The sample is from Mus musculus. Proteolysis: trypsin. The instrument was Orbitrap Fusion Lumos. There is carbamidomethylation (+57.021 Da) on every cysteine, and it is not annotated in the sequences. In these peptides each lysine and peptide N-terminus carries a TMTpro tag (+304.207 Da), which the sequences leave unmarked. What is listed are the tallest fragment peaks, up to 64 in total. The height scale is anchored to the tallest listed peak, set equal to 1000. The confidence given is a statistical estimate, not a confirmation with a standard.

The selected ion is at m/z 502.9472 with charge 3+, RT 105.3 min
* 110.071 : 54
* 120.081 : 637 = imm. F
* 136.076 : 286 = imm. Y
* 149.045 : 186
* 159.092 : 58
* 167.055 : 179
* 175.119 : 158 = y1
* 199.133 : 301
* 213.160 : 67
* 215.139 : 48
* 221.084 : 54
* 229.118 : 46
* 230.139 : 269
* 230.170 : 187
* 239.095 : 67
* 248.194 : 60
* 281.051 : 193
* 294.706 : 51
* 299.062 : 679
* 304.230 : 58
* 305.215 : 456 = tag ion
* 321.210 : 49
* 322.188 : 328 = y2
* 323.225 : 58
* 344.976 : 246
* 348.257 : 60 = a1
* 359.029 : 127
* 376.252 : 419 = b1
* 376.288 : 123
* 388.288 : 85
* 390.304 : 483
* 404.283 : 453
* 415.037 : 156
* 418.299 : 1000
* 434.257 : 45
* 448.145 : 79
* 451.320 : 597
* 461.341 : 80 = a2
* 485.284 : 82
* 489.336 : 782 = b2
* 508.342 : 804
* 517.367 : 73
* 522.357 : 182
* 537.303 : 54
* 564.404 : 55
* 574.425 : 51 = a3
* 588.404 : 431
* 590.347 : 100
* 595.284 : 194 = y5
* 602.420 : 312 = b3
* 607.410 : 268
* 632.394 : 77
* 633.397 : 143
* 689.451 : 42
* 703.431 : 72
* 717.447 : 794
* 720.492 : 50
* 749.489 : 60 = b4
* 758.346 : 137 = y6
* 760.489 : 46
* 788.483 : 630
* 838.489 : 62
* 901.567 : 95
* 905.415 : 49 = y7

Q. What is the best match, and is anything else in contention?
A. ALLFYGTDFR, 0.99